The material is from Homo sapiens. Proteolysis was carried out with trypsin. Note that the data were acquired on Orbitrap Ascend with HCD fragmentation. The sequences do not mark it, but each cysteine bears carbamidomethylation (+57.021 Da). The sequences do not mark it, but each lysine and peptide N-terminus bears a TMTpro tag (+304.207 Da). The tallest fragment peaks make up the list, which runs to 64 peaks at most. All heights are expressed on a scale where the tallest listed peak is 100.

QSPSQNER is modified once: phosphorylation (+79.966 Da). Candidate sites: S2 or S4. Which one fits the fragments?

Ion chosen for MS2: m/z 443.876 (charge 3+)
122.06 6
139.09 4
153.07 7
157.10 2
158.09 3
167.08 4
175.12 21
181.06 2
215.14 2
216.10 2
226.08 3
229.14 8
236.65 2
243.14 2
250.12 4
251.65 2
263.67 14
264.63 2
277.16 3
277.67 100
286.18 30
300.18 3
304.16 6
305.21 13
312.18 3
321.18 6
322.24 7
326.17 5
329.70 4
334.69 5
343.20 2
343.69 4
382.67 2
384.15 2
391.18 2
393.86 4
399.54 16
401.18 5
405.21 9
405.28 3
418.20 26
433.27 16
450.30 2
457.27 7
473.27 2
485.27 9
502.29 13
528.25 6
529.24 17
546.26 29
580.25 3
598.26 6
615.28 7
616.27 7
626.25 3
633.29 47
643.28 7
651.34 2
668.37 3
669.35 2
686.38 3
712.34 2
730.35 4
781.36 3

With the modification at S2, the peptide reads QS[Phospho]PSQNER. The modification must be on S2, not on S4, to fit y5 at 633.29 and y6 at 730.35.

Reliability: 99%
Peak assignments: 158.09 is y1-NH3 | 175.12 is y1 | 264.63 is y4-H2O²⁺ | 304.16 is y2 | 305.21 is whole tag | 401.18 is y3-NH3 | 405.28 is a1 | 418.20 is y3 | 433.27 is b1 | 502.29 is b2-H3PO4 | 528.25 is y4-H2O | 529.24 is y4-NH3 | 546.26 is y4 | 615.28 is y5-H2O | 616.27 is y5-NH3 | 633.29 is y5 | 686.38 is b4-H3PO4 | 712.34 is y6-H2O | 730.35 is y6